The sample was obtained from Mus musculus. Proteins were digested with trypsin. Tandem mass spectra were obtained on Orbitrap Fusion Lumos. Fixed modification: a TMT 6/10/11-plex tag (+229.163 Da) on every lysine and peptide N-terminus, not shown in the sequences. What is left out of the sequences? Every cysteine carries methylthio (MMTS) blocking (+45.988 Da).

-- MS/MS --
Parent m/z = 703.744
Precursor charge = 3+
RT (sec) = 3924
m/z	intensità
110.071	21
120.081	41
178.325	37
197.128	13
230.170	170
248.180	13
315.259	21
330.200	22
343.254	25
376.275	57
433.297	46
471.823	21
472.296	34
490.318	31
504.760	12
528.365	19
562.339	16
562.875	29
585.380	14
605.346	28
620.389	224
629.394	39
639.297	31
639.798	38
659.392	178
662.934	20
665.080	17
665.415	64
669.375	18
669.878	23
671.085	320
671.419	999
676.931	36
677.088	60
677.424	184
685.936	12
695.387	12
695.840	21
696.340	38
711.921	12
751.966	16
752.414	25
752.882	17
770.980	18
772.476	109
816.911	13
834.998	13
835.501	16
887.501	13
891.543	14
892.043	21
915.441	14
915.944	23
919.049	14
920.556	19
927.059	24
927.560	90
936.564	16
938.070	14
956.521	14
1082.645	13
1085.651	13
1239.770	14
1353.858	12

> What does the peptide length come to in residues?
Number of residues: 12.

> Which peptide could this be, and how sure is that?
* IEIKLS(ph)DIPEGK [99%]

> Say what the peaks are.
prec-H3PO4³⁺ (671.085), b7-H3PO4²⁺ (620.389), y4 (659.392), cleaved tag (230.170), y5 (772.476), y1 (376.275), y2 (433.297), b8-H3PO4²⁺ (676.931), b2 (472.296), b6-H3PO4²⁺ (562.875), b1 (343.254), b7²⁺ M+1 (669.878), y4²⁺ (330.200), b4²⁺ (471.823), a1 (315.259), b5²⁺ (528.365), b7²⁺ (669.375), y11-H3PO4²⁺ M+1 (835.501), y3 (562.339), b3 (585.380), b7-H3PO4 (1239.770), y7-H3PO4 (956.521), y6 (887.501), y11-H3PO4²⁺ (834.998)

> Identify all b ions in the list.
b1, b2, b3, b4, b5 and b7.

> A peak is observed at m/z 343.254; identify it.
m/z: 343.254 | Ion: b1 | Description: the first residue (I), charge 1+

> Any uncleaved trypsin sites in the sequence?
The count is 1, after K4.

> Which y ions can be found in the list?
y1, y2, y3, y4, y5 and y6.